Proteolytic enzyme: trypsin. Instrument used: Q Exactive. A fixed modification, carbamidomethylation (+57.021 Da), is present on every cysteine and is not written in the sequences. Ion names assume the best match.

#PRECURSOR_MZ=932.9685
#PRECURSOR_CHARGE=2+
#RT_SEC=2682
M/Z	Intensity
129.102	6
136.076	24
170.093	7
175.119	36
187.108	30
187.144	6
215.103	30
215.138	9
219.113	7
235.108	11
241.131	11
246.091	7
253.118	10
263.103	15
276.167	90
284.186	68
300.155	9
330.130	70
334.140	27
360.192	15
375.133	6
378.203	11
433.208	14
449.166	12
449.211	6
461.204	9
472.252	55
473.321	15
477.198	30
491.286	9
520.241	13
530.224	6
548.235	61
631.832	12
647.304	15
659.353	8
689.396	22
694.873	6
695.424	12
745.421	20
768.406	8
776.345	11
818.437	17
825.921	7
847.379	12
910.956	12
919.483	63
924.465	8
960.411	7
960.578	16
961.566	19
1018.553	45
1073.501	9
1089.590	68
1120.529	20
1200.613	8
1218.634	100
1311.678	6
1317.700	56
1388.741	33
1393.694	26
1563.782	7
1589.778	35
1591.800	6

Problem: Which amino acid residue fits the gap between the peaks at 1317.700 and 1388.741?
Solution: Measured gap 71.041 versus residue mass 71.037: a match to alanine (A).

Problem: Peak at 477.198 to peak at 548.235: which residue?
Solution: A gap of 71.037 fits alanine (A), residue mass 71.037.

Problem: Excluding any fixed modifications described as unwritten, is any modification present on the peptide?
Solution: Nope.

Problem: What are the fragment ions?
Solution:
175.12,y1 +R
473.32,y4 +GLK
689.40,y6 +SE
818.44,y7 +E
919.48,y8 +T
1018.55,y9 +V
1089.59,y10 +A
1218.63,y11 +E
1317.70,y12 +V
659.35,y12++
1388.74,y13 +A
694.87,y13++
768.41,y14++ +F
825.92,y15++ +D
215.10,b2 +DV
330.13,b3 +D
477.20,b4 +F
548.24,b5 +A
647.30,b6 +V
776.35,b7 +E
847.38,b8 +A
1200.61,y11-H2O
530.22,b5-H2O
187.11,a2
520.24,a5
219.11,int FA
235.11,int DF-CO
263.10,int DF
300.16,int AVE
334.14,int DFA
433.21,int VDFA

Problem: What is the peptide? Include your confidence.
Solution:
- DVDFAVEAVTESEGLKR (0.99)
Looks chimeric with: TRVDGTFEVDLLGADTR, charge 2, m/z 932.97; its peaks: y2 276.17, b4 472.25, y7 745.42, b10 1120.53, y13 1393.69, b15 1589.78